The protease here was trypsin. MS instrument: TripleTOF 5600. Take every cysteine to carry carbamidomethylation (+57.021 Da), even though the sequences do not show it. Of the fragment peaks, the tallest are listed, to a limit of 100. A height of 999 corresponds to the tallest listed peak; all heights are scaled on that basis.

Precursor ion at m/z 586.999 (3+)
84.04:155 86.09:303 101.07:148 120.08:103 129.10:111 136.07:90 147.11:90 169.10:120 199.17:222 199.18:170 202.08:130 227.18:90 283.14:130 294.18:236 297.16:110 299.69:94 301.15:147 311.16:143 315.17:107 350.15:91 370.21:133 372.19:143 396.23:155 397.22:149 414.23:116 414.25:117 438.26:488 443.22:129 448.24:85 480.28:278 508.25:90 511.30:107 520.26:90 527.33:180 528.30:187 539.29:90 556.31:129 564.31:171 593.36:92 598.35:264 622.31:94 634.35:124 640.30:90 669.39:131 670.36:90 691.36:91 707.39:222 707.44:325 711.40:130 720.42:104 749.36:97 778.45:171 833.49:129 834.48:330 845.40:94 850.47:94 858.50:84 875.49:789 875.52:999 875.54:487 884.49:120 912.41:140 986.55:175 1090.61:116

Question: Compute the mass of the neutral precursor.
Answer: That works out to 1757.975 Da: (m/z − 1.00728) × 3.

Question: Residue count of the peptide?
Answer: A total of 17 residues.

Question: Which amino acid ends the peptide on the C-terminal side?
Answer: Lysine, symbol K.

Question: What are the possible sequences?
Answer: LLSNVAASQPANISVFK
Confidence: 99%
Alternative assignments: none found

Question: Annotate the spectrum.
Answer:
mz,ion
84.04,Q-NH3 immonium
120.08,F immonium
147.11,y1
199.18,a2
227.18,b2
283.14,int. PAN
294.18,y2
315.17,int. LSN
372.19,int. SNVA
396.23,int. PANI
414.23,int. LSNV
438.26,y8^2
480.28,y4
527.33,b5
593.36,y5
598.35,b6
669.39,b7
778.45,y7
875.49,y8
884.49,b9
986.55,y9-NH3
1090.61,y10